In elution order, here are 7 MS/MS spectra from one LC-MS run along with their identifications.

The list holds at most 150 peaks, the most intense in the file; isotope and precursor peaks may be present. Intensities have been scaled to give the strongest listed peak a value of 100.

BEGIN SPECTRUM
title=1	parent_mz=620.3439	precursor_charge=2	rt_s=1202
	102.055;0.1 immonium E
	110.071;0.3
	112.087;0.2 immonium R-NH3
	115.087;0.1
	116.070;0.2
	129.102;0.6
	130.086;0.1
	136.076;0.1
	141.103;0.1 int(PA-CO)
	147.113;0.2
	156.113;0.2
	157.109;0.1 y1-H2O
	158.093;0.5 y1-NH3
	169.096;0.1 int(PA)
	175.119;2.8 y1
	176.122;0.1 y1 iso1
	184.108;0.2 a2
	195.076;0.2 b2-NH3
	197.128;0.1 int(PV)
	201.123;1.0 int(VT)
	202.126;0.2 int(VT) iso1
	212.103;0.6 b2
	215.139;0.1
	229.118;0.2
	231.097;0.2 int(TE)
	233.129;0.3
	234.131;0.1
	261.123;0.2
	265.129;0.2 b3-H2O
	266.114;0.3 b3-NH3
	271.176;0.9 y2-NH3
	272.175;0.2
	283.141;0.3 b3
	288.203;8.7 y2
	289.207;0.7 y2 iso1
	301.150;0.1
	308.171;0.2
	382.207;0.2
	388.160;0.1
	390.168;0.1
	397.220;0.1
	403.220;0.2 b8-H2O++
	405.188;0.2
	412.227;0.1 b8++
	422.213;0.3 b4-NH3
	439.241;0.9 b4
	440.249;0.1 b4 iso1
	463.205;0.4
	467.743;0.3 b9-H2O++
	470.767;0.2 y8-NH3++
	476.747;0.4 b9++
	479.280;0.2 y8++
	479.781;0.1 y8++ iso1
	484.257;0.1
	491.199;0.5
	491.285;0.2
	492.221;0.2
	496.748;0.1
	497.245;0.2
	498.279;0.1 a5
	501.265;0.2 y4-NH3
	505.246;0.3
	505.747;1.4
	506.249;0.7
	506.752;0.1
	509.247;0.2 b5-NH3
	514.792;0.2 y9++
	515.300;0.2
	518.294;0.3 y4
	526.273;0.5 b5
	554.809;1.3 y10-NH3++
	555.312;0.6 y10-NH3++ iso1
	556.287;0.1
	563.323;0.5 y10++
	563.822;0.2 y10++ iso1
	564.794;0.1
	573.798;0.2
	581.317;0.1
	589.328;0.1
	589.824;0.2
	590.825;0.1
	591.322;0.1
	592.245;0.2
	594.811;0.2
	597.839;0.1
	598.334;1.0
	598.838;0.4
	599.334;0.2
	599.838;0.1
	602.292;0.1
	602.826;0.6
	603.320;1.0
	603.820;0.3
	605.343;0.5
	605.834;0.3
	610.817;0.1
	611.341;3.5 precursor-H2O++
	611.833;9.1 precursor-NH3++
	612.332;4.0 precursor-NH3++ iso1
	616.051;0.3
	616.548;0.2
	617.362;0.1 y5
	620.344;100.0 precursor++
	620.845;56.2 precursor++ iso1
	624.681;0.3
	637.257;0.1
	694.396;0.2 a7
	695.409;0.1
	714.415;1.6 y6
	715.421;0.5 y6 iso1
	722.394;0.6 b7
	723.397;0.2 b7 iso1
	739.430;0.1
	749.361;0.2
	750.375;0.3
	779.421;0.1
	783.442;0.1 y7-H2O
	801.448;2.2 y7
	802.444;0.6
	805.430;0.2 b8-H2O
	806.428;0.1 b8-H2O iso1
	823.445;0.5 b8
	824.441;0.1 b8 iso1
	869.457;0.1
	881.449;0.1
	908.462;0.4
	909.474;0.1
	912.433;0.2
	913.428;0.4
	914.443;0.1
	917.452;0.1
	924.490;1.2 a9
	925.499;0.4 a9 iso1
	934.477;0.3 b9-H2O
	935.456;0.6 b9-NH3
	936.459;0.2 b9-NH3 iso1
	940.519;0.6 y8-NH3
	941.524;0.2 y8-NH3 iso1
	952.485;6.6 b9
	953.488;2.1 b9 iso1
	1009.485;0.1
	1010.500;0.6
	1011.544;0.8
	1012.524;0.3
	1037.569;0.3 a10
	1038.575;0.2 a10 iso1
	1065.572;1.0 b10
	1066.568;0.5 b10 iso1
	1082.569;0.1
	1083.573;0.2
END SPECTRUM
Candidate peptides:
* NPARSPVTEIR - almost certain, 99%

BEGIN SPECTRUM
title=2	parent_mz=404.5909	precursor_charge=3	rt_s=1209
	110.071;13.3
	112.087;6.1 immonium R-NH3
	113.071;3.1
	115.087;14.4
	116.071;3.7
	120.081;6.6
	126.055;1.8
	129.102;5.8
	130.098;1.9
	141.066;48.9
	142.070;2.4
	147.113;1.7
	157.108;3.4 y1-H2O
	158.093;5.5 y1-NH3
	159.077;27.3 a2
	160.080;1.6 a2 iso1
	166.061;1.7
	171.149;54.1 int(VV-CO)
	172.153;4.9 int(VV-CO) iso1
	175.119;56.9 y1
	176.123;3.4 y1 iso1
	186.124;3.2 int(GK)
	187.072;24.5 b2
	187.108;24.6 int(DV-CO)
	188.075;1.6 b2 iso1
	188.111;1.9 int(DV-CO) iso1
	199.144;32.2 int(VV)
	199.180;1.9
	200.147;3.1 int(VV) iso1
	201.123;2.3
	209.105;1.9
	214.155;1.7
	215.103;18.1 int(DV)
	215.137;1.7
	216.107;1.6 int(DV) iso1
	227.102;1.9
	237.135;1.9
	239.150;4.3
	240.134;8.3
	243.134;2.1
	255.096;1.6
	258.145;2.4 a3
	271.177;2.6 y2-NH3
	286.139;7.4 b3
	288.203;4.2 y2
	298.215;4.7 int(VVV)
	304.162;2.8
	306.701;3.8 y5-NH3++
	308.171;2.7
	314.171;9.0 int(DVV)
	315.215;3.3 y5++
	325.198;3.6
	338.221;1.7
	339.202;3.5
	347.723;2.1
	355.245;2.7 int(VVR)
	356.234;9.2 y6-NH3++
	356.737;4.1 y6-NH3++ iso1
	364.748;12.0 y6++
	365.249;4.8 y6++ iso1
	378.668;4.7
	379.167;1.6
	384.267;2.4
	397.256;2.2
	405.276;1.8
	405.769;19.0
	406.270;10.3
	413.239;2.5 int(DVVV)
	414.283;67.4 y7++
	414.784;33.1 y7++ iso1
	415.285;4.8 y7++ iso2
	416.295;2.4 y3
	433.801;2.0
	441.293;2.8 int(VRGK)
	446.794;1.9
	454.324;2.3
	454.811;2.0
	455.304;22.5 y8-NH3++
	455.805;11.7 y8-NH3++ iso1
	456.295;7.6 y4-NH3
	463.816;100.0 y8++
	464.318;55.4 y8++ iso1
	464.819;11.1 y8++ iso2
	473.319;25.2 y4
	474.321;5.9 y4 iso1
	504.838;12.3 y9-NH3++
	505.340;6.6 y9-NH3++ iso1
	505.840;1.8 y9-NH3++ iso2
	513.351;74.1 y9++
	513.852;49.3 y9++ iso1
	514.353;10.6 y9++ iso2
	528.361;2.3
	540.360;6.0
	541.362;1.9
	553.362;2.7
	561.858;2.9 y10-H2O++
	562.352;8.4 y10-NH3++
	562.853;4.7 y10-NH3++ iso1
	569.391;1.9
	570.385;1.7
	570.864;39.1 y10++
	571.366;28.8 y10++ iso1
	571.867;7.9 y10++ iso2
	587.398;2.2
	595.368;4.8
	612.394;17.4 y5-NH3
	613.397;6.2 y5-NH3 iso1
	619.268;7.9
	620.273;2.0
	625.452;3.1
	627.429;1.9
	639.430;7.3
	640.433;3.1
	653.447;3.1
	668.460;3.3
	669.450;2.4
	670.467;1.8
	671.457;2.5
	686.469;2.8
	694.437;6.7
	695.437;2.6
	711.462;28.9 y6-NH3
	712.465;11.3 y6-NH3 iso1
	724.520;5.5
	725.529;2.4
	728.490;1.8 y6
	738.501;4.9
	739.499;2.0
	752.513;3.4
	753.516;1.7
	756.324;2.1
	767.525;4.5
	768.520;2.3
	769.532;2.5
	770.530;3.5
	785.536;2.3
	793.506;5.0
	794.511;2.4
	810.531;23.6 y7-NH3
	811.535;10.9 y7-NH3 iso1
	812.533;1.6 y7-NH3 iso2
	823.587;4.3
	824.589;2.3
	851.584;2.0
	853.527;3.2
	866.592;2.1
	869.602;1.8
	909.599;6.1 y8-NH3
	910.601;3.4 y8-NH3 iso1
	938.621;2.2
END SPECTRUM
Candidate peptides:
* ADVVVVRGKIR - almost certain, 99%

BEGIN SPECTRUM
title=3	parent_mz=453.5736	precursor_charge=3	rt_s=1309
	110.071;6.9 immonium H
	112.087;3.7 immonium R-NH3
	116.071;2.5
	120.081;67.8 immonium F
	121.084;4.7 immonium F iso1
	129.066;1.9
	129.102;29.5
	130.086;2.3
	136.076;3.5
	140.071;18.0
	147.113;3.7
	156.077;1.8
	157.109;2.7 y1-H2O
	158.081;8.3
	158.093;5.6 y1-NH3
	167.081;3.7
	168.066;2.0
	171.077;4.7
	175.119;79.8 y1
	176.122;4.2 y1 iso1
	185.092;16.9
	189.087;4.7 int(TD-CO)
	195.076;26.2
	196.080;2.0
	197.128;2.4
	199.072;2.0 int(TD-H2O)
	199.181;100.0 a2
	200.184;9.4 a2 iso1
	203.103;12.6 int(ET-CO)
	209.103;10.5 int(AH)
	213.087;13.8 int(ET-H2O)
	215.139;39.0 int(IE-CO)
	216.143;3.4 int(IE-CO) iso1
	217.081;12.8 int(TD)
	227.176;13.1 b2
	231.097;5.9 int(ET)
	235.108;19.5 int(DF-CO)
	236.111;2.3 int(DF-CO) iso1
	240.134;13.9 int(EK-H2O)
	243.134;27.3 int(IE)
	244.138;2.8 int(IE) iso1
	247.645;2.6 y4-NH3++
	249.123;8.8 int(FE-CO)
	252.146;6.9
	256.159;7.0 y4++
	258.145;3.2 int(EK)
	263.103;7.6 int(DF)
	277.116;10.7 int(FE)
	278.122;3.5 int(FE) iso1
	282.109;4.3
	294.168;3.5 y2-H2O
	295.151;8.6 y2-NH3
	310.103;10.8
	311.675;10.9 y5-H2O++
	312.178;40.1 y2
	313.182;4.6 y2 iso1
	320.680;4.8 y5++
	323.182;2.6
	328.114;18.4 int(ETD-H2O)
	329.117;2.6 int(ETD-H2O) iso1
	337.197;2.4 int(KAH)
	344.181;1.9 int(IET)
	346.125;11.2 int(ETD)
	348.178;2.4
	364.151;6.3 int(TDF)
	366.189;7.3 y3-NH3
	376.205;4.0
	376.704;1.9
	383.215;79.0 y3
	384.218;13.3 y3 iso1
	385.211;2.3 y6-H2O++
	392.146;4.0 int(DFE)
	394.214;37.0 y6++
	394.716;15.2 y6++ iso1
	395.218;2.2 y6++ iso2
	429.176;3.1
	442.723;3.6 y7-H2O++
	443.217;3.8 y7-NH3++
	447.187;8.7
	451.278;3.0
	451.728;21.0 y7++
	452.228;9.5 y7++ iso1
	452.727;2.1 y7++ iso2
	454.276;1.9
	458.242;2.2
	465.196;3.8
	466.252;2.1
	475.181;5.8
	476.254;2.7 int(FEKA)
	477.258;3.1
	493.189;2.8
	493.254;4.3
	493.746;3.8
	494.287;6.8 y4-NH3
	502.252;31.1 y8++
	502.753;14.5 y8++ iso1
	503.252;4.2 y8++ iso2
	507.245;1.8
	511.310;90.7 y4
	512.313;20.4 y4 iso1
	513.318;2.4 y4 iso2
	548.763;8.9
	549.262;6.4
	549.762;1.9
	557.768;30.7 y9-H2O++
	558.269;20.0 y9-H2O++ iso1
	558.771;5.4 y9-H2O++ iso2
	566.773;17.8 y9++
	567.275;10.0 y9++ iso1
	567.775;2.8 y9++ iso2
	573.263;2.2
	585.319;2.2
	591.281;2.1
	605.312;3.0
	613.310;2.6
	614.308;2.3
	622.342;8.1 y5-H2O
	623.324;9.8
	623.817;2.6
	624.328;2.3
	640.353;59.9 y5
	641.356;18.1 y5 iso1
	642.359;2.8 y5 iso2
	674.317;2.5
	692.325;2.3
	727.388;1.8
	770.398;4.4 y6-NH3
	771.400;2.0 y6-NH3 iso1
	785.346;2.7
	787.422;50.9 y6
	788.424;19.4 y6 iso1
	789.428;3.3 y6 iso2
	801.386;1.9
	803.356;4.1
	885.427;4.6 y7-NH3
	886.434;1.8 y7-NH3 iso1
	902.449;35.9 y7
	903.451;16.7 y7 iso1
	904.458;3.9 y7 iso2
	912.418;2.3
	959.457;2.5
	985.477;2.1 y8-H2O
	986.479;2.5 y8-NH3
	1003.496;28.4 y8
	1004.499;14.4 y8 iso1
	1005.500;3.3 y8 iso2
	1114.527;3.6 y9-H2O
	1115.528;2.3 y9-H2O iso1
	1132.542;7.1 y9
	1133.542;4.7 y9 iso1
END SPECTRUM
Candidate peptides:
* IIETDFEKAHR - almost certain, 99%

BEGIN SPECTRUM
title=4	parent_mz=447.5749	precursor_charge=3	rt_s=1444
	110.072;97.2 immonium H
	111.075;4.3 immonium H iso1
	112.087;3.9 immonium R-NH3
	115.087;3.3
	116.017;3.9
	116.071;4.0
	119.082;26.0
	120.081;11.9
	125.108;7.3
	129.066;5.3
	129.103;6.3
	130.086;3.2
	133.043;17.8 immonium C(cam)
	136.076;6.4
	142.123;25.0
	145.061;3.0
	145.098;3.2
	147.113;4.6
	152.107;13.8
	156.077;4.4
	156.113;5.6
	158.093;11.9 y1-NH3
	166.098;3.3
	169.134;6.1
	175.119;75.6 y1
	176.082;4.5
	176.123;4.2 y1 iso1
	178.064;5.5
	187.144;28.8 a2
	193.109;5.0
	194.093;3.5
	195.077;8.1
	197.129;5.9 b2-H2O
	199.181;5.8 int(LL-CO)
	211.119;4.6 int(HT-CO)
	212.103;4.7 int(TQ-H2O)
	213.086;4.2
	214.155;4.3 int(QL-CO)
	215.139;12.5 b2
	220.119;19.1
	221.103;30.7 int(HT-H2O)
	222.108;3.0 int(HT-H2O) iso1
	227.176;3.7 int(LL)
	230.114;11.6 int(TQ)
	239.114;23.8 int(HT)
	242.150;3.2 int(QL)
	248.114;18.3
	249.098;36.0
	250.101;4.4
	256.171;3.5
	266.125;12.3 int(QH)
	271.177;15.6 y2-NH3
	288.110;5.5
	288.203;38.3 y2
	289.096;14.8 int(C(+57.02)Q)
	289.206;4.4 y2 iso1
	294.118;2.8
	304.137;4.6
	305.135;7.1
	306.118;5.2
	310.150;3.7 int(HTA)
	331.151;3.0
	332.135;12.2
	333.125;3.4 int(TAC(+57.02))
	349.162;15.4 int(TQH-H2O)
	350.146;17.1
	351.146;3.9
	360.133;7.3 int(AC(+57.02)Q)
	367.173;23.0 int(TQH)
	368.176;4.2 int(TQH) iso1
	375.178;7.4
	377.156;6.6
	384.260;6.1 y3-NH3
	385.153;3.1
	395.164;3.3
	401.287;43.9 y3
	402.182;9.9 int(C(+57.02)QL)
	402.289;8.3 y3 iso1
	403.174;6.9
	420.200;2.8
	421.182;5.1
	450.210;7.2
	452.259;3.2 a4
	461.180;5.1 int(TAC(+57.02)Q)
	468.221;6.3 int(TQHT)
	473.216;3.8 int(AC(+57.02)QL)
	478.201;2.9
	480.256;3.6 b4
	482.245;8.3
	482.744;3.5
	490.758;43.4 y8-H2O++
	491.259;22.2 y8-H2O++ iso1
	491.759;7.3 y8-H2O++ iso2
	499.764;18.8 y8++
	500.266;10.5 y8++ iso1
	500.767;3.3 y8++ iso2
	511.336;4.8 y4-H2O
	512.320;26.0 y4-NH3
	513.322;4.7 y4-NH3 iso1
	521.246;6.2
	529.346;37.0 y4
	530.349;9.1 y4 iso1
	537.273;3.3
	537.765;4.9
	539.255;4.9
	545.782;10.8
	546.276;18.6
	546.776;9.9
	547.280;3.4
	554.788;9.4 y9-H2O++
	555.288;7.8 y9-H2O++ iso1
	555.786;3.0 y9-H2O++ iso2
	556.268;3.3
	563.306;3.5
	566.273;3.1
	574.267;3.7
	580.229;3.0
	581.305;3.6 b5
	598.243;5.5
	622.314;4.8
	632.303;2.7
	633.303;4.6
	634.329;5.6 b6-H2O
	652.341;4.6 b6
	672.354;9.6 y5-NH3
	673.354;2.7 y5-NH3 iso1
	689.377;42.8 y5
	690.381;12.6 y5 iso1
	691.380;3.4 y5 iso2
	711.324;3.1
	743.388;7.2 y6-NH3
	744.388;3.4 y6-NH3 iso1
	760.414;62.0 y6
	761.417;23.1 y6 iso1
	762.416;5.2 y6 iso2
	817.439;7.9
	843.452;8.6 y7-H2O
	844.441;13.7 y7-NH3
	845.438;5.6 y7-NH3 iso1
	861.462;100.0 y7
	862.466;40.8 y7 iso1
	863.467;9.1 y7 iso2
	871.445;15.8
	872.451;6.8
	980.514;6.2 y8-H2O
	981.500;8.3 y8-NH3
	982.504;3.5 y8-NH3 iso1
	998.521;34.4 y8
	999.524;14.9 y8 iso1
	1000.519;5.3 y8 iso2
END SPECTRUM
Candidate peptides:
* LTQHTAC(+57.02)QLLR - almost certain, 99%

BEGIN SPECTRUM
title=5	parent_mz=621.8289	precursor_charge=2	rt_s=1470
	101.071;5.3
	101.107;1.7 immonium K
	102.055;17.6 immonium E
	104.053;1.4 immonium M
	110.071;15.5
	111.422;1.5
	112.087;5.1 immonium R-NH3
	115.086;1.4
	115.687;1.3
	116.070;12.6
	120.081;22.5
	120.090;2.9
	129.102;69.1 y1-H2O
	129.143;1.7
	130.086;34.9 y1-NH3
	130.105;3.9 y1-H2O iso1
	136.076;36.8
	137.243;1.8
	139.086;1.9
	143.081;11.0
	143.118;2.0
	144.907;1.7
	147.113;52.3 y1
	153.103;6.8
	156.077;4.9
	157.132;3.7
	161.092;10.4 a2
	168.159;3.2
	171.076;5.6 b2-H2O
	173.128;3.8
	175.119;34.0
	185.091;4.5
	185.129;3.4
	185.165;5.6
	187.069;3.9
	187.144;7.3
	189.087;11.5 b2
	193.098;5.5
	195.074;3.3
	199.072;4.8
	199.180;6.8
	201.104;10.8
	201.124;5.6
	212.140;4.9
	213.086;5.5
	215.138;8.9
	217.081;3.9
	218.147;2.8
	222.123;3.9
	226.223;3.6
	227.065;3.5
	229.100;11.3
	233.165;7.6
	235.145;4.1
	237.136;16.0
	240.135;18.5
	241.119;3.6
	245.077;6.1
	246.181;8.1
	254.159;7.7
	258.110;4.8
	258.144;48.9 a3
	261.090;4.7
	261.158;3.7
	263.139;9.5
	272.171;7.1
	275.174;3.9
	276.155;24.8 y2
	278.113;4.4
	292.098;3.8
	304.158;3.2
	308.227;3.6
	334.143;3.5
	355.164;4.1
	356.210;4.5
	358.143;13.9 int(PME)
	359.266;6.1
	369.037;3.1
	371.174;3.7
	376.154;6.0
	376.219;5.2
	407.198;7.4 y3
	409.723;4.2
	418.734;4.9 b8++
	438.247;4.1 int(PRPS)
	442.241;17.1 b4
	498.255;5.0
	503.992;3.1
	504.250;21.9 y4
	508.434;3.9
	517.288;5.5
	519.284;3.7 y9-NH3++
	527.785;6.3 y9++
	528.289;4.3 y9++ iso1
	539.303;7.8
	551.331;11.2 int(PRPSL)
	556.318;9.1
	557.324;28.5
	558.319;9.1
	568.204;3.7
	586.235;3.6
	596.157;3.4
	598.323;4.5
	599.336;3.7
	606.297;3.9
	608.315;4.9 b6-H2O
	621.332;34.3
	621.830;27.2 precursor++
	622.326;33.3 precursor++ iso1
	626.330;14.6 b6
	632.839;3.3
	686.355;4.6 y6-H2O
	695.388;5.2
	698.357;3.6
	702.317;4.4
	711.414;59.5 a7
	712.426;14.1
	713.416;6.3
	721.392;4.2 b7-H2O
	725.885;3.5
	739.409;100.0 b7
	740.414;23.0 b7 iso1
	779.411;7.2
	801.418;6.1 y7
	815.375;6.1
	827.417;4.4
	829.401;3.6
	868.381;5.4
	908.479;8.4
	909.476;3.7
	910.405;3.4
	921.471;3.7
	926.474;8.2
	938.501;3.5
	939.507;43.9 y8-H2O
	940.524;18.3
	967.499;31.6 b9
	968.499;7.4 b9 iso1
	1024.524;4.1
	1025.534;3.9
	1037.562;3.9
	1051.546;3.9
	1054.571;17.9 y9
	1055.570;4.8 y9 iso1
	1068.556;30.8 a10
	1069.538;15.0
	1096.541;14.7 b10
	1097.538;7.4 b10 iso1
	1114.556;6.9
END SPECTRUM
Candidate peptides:
* STPRPSLPMEK - almost certain, 99%

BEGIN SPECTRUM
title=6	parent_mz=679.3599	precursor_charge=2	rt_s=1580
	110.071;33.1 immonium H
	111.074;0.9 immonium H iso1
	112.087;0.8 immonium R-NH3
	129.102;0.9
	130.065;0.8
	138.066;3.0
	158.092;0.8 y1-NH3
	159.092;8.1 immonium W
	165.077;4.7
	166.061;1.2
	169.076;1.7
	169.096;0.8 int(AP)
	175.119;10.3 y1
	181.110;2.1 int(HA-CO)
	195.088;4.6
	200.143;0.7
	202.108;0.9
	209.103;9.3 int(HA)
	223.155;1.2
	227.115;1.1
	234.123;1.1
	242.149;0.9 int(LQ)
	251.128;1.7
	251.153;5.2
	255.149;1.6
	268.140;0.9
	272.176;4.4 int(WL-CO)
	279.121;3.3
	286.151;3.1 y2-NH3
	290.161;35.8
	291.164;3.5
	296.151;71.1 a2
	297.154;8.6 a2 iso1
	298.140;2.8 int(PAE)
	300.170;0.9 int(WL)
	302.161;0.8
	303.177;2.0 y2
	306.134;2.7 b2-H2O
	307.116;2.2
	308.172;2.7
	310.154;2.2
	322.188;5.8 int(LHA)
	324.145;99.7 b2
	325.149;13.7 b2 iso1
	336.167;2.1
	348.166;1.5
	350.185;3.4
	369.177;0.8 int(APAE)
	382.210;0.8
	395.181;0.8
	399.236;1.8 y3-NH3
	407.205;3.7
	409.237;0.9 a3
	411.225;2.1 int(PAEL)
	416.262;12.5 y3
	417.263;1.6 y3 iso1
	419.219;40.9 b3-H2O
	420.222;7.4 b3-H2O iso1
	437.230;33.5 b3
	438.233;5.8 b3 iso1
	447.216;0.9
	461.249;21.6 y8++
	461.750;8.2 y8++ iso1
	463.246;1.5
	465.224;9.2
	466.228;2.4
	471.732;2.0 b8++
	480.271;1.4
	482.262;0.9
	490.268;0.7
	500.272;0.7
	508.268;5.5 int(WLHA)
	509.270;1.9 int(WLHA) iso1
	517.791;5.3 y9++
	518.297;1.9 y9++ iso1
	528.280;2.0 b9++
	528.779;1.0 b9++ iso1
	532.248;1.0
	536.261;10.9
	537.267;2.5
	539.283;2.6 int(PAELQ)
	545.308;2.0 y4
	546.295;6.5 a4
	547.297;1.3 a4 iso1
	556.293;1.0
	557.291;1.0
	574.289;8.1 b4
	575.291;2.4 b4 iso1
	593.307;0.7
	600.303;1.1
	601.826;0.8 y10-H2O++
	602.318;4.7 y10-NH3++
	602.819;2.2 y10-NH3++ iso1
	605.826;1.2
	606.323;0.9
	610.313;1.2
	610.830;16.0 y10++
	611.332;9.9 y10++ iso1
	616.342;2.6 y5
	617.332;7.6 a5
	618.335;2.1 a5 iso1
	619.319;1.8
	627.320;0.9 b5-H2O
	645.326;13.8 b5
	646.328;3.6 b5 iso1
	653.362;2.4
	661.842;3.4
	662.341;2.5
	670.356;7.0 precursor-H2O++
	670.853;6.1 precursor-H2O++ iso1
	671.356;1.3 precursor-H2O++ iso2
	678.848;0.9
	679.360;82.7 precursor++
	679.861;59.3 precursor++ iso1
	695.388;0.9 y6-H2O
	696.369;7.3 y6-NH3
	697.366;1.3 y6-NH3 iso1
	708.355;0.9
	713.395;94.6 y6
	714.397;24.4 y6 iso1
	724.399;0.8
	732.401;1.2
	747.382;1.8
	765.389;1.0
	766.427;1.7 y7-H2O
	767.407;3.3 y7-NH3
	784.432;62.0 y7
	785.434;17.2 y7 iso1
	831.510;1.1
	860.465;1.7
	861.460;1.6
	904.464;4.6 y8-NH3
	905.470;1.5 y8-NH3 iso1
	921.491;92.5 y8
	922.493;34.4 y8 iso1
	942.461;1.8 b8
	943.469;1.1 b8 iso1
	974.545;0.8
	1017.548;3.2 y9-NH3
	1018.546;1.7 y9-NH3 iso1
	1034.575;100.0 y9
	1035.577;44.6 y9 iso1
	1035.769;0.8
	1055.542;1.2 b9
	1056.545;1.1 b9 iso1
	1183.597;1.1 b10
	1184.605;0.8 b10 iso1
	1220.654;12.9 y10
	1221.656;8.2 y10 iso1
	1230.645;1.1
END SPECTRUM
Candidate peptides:
* HWLHAPAELQR - almost certain, 99%

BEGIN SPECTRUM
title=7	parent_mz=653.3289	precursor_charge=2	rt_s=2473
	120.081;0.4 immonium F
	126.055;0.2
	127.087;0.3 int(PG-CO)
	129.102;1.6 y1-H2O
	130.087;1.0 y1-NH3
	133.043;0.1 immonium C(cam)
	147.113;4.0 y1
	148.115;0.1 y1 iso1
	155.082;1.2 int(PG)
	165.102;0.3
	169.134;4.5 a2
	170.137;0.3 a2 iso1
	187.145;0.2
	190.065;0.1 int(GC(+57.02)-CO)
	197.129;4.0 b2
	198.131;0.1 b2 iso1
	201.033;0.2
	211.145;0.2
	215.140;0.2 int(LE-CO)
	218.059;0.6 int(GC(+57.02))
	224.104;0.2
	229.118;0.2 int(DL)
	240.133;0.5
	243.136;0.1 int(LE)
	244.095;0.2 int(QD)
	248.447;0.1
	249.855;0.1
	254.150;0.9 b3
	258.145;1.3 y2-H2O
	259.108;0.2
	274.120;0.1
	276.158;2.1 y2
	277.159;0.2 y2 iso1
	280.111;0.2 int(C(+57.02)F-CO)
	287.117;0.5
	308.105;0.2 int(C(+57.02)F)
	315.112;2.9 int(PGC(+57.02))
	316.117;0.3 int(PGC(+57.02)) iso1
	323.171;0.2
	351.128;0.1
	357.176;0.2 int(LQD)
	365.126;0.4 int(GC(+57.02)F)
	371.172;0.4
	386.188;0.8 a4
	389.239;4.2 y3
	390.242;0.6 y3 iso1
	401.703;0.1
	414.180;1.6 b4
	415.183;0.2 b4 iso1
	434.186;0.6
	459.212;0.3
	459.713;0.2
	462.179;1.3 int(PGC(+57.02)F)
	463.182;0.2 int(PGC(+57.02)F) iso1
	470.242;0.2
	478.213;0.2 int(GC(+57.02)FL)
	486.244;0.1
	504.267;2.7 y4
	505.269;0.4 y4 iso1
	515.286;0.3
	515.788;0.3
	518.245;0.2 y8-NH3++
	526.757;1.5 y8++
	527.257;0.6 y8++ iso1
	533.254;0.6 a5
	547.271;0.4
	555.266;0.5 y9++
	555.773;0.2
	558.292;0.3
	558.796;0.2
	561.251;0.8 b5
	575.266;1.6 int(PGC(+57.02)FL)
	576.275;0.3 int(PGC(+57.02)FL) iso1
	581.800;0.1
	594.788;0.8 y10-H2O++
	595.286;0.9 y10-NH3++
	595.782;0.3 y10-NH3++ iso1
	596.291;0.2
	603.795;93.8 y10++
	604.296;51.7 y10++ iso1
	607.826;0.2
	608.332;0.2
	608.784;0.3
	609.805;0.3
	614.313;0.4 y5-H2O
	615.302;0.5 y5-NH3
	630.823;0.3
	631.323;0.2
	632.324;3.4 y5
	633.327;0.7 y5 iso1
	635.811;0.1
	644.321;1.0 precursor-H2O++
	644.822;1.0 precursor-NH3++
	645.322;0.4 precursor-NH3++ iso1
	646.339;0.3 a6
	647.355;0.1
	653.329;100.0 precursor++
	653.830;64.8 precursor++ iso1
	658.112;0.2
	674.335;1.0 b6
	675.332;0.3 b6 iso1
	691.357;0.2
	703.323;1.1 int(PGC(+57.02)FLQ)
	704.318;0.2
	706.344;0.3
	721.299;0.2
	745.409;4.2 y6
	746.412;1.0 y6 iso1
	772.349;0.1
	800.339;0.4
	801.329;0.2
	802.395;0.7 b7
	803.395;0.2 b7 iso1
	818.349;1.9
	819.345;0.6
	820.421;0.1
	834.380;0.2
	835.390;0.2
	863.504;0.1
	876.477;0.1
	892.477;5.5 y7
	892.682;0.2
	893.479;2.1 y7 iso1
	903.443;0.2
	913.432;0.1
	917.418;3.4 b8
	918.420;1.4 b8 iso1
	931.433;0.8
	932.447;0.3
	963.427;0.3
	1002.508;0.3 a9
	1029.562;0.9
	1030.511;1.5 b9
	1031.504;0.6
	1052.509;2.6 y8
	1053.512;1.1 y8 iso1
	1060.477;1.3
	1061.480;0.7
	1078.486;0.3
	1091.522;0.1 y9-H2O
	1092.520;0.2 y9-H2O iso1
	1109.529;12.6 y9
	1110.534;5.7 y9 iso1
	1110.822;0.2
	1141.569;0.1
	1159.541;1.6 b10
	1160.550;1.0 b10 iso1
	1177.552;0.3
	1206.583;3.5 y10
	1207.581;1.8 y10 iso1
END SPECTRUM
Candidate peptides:
* VPGC(+57.02)FLQDLEK - almost certain, 99%

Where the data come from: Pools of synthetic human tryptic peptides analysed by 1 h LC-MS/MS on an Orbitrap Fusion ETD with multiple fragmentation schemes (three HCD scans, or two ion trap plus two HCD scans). Sample details: run type: standard. Which fragmentation method? HCD. Origin: chemical peptide synthesis.